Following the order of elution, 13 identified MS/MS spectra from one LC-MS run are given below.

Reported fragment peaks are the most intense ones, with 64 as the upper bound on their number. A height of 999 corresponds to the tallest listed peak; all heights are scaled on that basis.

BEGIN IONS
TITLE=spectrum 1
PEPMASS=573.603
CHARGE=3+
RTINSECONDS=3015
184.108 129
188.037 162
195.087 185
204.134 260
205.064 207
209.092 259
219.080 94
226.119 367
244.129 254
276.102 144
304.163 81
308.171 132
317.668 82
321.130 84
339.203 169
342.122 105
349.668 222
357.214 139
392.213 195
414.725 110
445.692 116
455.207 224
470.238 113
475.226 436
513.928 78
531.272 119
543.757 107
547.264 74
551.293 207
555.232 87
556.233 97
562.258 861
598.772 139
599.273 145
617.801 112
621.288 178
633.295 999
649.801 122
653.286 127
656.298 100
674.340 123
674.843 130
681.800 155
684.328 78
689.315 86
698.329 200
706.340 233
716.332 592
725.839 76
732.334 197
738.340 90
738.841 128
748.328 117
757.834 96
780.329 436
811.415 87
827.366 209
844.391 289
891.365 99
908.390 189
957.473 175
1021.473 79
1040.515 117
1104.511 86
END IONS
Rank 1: DKLGHM[Oxidation]IQM[Oxidation]ASGNER, confident, 99%
PTMs: oxidation on M6 and oxidation on M9; Calculated monoisotopic mass: 1717.7876 Da; Share of listed intensity explained: 69%; Protein's organism: Chlorobaculum tepidum; Precursor neutral mass: 1717.787 Da; Residues whose order the peaks leave open: D1-K2, G12-N13, E14-R15
Matched peaks: y6 (633.295), y5 (562.258), y7-CH4SO (716.332), y4 (475.226), y7 (780.329), b2-H2O (226.119), y8-CH4SO (844.391), b2 (244.129), y13-CH4SO++ (706.340), internal-LGHM[Oxidation] (455.207), b6++ (349.668), b5 (551.293), b6 (698.329), y8 (908.390), internal-GH (195.087), y11-CH4SO++ (621.288), y9-CH4SO (957.473), b3-H2O (339.203), y12++ (681.800), internal-QM[Oxidation] (276.102), b3 (357.214), internal-LGH (308.171), y13++ M+1 (738.841), y11++ (653.286), y12-CH4SO++ (649.801), y8-H2O++ (445.692), b8++ (470.238), b9++ (543.757), internal-GHM[Oxidation] (342.122), y8-NH3 (891.365), internal-M[Oxidation]A (219.080), y13++ (738.340), b7 (811.415), y10-CH4SO (1104.511), y2 (304.163), y9 (1021.473)

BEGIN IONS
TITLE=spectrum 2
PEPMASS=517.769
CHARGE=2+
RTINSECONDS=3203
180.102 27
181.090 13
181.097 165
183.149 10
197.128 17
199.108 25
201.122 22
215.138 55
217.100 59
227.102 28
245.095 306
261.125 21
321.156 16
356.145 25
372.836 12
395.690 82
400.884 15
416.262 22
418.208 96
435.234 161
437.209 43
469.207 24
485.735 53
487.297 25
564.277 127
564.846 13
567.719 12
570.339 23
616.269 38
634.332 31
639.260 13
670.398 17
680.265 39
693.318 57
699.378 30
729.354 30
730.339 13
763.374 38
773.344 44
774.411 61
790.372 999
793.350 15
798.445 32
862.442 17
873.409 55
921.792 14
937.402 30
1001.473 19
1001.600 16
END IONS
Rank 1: TAVEM[Oxidation]AGALR, probable, 90%
PTMs: oxidation on M5; Calculated monoisotopic mass: 1033.5226 Da; Share of listed intensity explained: 6%; Protein's organism: Chlorobaculum tepidum; Precursor neutral mass: 1033.523 Da; Residues whose order the peaks leave open: T1-A2, G7-R10
Matched peaks: y7 (763.374), y8-CH4SO (798.445), y6 (634.332), y7-CH4SO (699.378), y5 (487.297), y4 (416.262), y8 (862.442)

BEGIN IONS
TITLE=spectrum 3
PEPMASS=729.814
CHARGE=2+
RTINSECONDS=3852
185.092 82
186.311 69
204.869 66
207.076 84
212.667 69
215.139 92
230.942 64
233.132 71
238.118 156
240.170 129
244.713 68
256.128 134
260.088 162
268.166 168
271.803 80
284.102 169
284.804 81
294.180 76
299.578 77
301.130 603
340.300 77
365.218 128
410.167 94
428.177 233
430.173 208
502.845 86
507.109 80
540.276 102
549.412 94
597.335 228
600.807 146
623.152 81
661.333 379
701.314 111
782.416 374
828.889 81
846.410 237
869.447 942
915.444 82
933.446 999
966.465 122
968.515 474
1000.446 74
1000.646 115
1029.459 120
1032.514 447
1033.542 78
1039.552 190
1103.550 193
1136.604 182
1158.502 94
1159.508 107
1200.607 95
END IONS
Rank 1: YHEVDSSEM[Oxidation]AFK, probable, 90%
PTMs: oxidation on M9; Calculated monoisotopic mass: 1457.6133 Da; Share of listed intensity explained: 14%; Protein's organism: Chlorobaculum tepidum; Precursor neutral mass: 1457.613 Da; Residues whose order the peaks leave open: Y1-H2, V4-M9, F11-K12
Matched peaks: b2 (301.130), b3 (430.173), y3 (365.218), y9 (1029.459), y10 M+1 (1159.508), y10 (1158.502), y2 (294.180)
Likely also present: DGSPAVSGQPM[Oxidation]LER (2+, m/z 730.34): b3 (260.088), b5 (428.177), y5 (661.333), y7 (846.410), y8 (933.446), y9 (1032.514), y10 (1103.550), y11 (1200.607)

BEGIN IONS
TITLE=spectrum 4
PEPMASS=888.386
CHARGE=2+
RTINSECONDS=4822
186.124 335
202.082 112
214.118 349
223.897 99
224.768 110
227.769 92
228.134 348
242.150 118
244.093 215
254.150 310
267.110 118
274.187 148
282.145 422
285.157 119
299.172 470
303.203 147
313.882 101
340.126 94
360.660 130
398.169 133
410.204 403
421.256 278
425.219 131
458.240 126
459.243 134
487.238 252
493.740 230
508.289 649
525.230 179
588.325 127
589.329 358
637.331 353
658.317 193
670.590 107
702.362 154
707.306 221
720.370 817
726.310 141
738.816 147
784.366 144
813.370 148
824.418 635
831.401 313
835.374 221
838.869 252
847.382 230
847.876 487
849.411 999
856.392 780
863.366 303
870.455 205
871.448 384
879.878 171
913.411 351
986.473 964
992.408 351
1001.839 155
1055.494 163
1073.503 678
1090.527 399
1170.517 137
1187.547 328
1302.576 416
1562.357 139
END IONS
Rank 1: [Gln->pyro-Glu]-QGLQDNSHEM[Oxidation]ESFVR, confident, 99%
PTMs: cyclisation to pyroglutamate on the N-terminus and oxidation on M10; Calculated monoisotopic mass: 1774.7581 Da; Share of listed intensity explained: 55%; Protein's organism: Chlorobaculum tepidum; Precursor neutral mass: 1774.757 Da; Residues whose order the peaks leave open: Q1-L3, N6-S7, V14-R15
Matched peaks: y7-CH4SO (849.411), y8-CH4SO (986.473), y6-CH4SO (720.370), p-CH4SO++ (856.392), y9-CH4SO (1073.503), y4 (508.289), internal-GLQ (299.172), b3 (282.145), y11-CH4SO (1302.576), b4 (410.204), y5 (637.331), y7 (913.411), b9 (992.408), y10-CH4SO (1187.547), a3 (254.150), b8 (863.366), y3 (421.256), a8 (835.374), b5 (525.230), p-NH3++ (879.878), y2 (274.187), y12-H2O++ (738.816), y6 (784.366), b7 (726.310)

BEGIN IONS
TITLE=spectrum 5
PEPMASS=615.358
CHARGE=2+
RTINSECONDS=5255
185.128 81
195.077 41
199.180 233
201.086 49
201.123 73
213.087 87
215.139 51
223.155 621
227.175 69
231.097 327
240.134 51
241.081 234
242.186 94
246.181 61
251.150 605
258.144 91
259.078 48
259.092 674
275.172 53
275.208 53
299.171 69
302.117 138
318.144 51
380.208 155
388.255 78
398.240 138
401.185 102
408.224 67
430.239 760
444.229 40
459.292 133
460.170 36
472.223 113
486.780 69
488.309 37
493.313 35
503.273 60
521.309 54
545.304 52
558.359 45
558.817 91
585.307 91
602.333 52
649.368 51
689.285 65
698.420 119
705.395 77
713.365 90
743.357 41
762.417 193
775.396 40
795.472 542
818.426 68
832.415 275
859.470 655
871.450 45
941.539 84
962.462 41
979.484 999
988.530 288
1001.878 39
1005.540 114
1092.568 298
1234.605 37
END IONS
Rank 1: LKGINTDELVK, probable, 90%
PTMs: none; Calculated monoisotopic mass: 1228.7027 Da; Share of listed intensity explained: 7%; Protein's organism: Chlorobaculum tepidum; Precursor neutral mass: 1228.701 Da; Residues whose order the peaks leave open: G3-I4, N5-D7, V10-K11
Matched peaks: y9 (988.530), b2 (242.186), y10++ (558.817), y7 (818.426), y2 (246.181), b8 (871.450), y4 (488.309)
Likely also present: EELPGM[Oxidation]VALQK (2+, m/z 615.82): b2 (259.092), y2 (275.172), y3 (388.255), y4 (459.292), y5 (558.359), y6 (705.395), y7 (762.417), y8 (859.470)

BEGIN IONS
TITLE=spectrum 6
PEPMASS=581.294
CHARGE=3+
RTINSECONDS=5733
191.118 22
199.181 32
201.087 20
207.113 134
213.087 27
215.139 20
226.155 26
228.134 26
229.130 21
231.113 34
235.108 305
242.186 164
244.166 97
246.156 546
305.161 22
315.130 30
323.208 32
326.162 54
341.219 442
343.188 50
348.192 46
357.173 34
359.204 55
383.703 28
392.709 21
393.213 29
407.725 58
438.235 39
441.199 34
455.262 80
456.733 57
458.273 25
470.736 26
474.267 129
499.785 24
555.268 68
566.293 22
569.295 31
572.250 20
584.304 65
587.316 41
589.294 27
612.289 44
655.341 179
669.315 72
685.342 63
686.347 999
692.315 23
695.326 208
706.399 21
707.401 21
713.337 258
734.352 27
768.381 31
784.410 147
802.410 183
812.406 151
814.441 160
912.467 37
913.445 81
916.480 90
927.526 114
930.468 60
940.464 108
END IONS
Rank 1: WRPDGTVQFAENPPK, confident, 99%
PTMs: none; Calculated monoisotopic mass: 1740.8584 Da; Share of listed intensity explained: 44%; Protein's organism: Chlorobaculum tepidum; Precursor neutral mass: 1740.860 Da; Residues whose order the peaks leave open: W1-R2, P3-D4, P14-K15
Matched peaks: y3 (341.219), b6 (713.337), b6-H2O (695.326), y7 (802.410), y6 (655.341), b7 (812.406), a7 (784.410), b8 (940.464), y2 (244.166), y8-NH3 (913.445), y4 (455.262), b4 (555.268), y5 (584.304), a6 (685.342), y8 (930.468), y8-H2O++ (456.733), b2-NH3 (326.162), b2 (343.188), b5 (612.289), y4-NH3 (438.235), y8-H2O (912.467), b6++ (357.173), y3-H2O (323.208), internal-AEN (315.130), internal-PD (213.087), y2-H2O (226.155), b8++ (470.736), y4++ (228.134), y5-H2O (566.293), internal-AE (201.087)

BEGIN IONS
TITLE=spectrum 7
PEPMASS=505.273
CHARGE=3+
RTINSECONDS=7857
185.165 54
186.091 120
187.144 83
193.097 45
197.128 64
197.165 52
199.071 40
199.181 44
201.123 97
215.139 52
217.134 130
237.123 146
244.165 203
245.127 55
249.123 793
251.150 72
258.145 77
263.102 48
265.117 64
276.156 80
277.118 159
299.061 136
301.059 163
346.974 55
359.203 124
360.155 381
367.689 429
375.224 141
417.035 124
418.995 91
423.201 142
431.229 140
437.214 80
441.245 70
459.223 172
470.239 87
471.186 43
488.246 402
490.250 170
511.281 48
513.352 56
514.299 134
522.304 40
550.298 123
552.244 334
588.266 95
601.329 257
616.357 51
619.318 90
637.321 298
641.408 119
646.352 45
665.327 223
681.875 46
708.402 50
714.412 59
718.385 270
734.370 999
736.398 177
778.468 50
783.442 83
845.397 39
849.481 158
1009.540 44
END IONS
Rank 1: GELHLSVLIETM[Oxidation]R, confident, 99%
PTMs: oxidation on M12; Calculated monoisotopic mass: 1512.7970 Da; Share of listed intensity explained: 27%; Protein's organism: Chlorobaculum tepidum; Precursor neutral mass: 1512.797 Da; Residues whose order the peaks leave open: G1-H4, S6-V7, T11-R13
Matched peaks: y4-CH4SO (488.246), y4 (552.244), b7-H2O (718.385), y5-CH4SO (601.329), y5 (665.327), b7 (736.398), b8 (849.481), y3 (423.201), y3-CH4SO (359.203), b5 (550.298), b6-H2O (619.318), b4 (437.214), y6-CH4SO (714.412), a7 (708.402), a5 (522.304)

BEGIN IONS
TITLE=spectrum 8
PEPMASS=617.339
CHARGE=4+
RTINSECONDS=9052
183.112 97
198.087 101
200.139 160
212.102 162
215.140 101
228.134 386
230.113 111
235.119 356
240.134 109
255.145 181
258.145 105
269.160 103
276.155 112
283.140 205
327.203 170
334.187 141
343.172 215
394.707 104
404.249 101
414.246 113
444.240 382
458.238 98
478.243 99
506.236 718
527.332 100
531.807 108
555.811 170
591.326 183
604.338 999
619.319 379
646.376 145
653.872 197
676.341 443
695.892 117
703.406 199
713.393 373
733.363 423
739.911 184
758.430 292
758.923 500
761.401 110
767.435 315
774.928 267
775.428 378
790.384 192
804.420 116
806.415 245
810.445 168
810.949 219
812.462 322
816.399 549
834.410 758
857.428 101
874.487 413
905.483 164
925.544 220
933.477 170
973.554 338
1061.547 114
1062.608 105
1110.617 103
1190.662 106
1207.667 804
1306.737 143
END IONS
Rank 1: RGEYLGGTVQVVPHVIDEIKEK, confident, 99%
PTMs: none; Calculated monoisotopic mass: 2465.3278 Da; Share of listed intensity explained: 68%; Protein's organism: Chlorobaculum tepidum; Precursor neutral mass: 2465.327 Da; Residues whose order the peaks leave open: R1-E3, E18-I19, E21-K22
Matched peaks: y10++ (604.338), y10 (1207.667), b8 (834.410), b4 (506.236), b8-H2O (816.399), y13-NH3++ (758.923), b6 (676.341), b7 (733.363), y7 (874.487), internal-VQ (228.134), b5 (619.319), internal-PH (235.119), y8 (973.554), y13++ (767.435), y13-H2O++ (758.430), a8 (806.415), b3 (343.172), y12++ (703.406), y11++ (653.872), a5 (591.326), b9 (933.477), y9++ (555.811), internal-VQV (327.203), a9 (905.483), internal-VQ-CO (200.139), y5 (646.376), y11 (1306.737), internal-VPH (334.187), y2 (276.155), y6 (761.401), y2-H2O (258.145), y9 (1110.617), y3 (404.249), a4 (478.243), b9-H2O++ (458.238)
Likely also present: GATAASSLQHLVGELAAPR (3+, m/z 617.00): b3 (230.113), y4 (414.246), y5 (527.332), y7 (713.393), y8 (812.462), y9 (925.544), y10 (1062.608), y11 (1190.662)

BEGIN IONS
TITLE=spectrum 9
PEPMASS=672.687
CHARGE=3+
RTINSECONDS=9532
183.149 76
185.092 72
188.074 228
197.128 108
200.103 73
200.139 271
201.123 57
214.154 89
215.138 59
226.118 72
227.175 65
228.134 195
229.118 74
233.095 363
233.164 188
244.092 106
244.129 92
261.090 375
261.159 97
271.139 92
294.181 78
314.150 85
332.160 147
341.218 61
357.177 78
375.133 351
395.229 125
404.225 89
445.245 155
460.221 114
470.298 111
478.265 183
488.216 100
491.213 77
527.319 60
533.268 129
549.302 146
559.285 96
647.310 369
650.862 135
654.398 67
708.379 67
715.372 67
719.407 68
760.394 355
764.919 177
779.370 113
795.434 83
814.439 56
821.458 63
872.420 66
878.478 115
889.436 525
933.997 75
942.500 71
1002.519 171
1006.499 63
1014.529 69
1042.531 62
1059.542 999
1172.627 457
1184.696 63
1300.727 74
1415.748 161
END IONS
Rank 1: MENILDKLGIELNEQTR, confident, 99%
PTMs: none; Calculated monoisotopic mass: 2015.0357 Da; Share of listed intensity explained: 68%; Protein's organism: Chlorobaculum tepidum; Precursor neutral mass: 2015.039 Da; Residues whose order the peaks leave open: M1-E2, Q15-R17
Matched peaks: y9 (1059.542), y7 (889.436), y10 (1172.627), b2 (261.090), y5 (647.310), a2 (233.095), y6 (760.394), b3 (375.133), internal-NI-CO (200.139), internal-NI (228.134), y13++ (764.919), y8 (1002.519), y12 (1415.748), y11++ (650.862), y4 (533.268), y15++ (878.478), a4 (460.221), internal-ILDK (470.298), internal-EN (244.092), b4 (488.216), internal-DK (244.129), y3 (404.225), internal-ENI (357.177), y16-H2O++ (933.997), internal-LD (229.118), y11 (1300.727), b9 (1014.529), y12++ (708.379), internal-IL (227.175), y14++ (821.458), internal-NIL (341.218), internal-LD-CO (201.123)

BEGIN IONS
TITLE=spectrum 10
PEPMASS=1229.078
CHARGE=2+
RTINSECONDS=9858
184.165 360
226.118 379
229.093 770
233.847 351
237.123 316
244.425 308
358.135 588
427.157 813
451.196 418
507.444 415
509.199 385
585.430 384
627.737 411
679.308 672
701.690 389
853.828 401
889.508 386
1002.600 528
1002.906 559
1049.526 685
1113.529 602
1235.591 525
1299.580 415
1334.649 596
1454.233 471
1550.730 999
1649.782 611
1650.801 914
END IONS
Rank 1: NNESVTVVTDVADYATVLDEM[Oxidation]R, probable, 90%
PTMs: oxidation on M21; Calculated monoisotopic mass: 2456.1377 Da; Share of listed intensity explained: 48%; Protein's organism: Chlorobaculum tepidum; Precursor neutral mass: 2456.141 Da; Residues whose order the peaks leave open: S4-V11, A12-D13, Y14-V17, L18-D19, E20-R22
Matched peaks: y14-CH4SO (1550.730), b4-H2O (427.157), b2 (229.093), y9-CH4SO (1049.526), y5 (679.308), y9 (1113.529), y12-CH4SO (1334.649), b3 (358.135), y11-CH4SO (1235.591), y3 (451.196), y11 (1299.580)

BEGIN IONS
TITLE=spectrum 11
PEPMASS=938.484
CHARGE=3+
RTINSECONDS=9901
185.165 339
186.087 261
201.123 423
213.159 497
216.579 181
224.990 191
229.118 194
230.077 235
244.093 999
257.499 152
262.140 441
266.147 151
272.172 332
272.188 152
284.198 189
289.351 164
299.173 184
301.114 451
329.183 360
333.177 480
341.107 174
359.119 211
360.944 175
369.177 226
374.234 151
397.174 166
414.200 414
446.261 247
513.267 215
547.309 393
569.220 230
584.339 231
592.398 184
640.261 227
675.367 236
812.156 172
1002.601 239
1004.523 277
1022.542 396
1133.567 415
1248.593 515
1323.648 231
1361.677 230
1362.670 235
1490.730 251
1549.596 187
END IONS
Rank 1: GADIDNAIVIVDKQLDETEVQTLADK, probable, 90%
PTMs: none; Calculated monoisotopic mass: 2812.4342 Da; Share of listed intensity explained: 68%; Protein's organism: Chlorobaculum tepidum; Precursor neutral mass: 2812.430 Da; Residues whose order the peaks leave open: G1-D3, I4-I8, V9-Q14, T18-V20, D25-K26
Matched peaks: b3 (244.093), y11 (1248.593), internal-IV (213.159), y3 (333.177), internal-DNA (301.114), y2 (262.140), internal-DI-CO (201.123), y10 (1133.567), internal-IDNA (414.200), y18++ (1022.542), y5 (547.309), y6-H2O++ (329.183), internal-IV-CO (185.165), y9 (1004.523), internal-NA (186.087), y4 (446.261), y6 (675.367), internal-DN (230.077), y12 M+1 (1362.670), b6-NH3 (569.220), y12 (1361.677), b7-NH3 (640.261), internal-DI (229.118), internal-AIV (284.198), internal-NAI (299.173)

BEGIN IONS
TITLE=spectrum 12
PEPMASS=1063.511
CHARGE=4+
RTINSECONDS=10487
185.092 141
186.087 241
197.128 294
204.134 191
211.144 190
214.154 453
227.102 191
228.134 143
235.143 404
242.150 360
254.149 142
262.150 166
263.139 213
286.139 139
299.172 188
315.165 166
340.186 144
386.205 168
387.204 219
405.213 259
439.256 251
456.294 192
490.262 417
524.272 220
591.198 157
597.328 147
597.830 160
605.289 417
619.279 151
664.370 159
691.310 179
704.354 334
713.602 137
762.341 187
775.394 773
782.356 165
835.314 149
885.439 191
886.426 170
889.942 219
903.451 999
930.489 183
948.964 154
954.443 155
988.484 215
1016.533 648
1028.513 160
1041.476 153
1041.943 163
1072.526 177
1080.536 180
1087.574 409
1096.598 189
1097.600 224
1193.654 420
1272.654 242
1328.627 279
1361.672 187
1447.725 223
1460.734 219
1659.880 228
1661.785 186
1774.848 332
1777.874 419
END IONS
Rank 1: VYGPDAVDHFNLFNAISINAM[Oxidation]PAPGYSTGQAIQAVDEVSR, probable, 90%
PTMs: oxidation on M21; Calculated monoisotopic mass: 4250.0379 Da; Share of listed intensity explained: 51%; Protein's organism: Chlorobaculum tepidum; Precursor neutral mass: 4250.015 Da; Residues whose order the peaks leave open: V1-Y2, G3-L12, F13-A23, P24-Y26, S27-T28, G29-Q30, E37-V38, S39-R40
Matched peaks: y8 (903.451), y7 (775.394), y9 (1016.533), internal-IQ-CO (214.154), y17 (1777.874), y4 (490.262), y5 (605.289), y10 (1087.574), a2 (235.143), internal-IQ (242.150), y6 (704.354), b12 (1328.627), y12 (1272.654), internal-NA (186.087), y14 (1460.734), b2 (263.139), y8-H2O (885.439), internal-NAI (299.172), y8-NH3 (886.426), internal-NAIS (386.205), y2 (262.150), internal-SIN (315.165), internal-NL (228.134), internal-DAV (286.139)

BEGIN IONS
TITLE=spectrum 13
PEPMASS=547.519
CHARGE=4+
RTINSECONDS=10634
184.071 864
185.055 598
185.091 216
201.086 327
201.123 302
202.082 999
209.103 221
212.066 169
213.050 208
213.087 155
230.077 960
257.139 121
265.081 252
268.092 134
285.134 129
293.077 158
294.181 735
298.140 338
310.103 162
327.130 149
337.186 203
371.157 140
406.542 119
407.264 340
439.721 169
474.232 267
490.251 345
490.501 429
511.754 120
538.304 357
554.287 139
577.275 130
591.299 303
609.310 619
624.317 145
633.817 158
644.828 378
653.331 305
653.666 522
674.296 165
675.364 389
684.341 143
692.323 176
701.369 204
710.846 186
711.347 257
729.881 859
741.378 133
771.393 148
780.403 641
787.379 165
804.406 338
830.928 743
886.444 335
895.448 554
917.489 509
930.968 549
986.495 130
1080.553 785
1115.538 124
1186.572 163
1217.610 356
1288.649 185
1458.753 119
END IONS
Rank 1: NDPAETTGLAHYLEHMLFK, confident, 99%
PTMs: none; Calculated monoisotopic mass: 2186.0466 Da; Share of listed intensity explained: 74%; Protein's organism: Chlorobaculum tepidum; Precursor neutral mass: 2186.047 Da; Residues whose order the peaks leave open: N1-D2, F18-K19
Matched peaks: a2 (202.082), b2 (230.077), y12++ (729.881), y8 (1080.553), y14++ (830.928), y2 (294.181), y13++ (780.403), y9++ (609.310), y15++ (895.448), y16++ (930.968), y17+++ M+1 (653.666), y7 (917.489), y17++++ M+1 (490.501), y5 (675.364), y10++ (644.828), y4 (538.304), y9 (1217.610), y17++++ (490.251), y3 (407.264), y6 (804.406), internal-PAE (298.140), y15-H2O++ (886.444), internal-AE (201.086), y17+++ (653.331), internal-AH (209.103), internal-DP-CO (185.091), b2-NH3 (213.050), y11++ (701.369), y10 (1288.649), b13++ (692.323), b2-H2O (212.066), y6-NH3 (787.379), b3-NH3 (310.103), internal-DP (213.087), b3 (327.130), y13-H2O++ (771.393), y14+++ (554.287), y9+++ (406.542), y12 (1458.753)

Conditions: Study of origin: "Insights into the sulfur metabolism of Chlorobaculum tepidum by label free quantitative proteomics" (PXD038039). Derived from Chlorobaculum tepidum TLS. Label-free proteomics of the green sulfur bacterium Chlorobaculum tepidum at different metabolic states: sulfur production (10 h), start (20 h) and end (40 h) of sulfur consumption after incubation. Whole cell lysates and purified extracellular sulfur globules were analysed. Sample details: material: whole cell lysate; time: 20 hours post incubation. The proteins underwent trypsin digestion. Fragmentation method: HCD.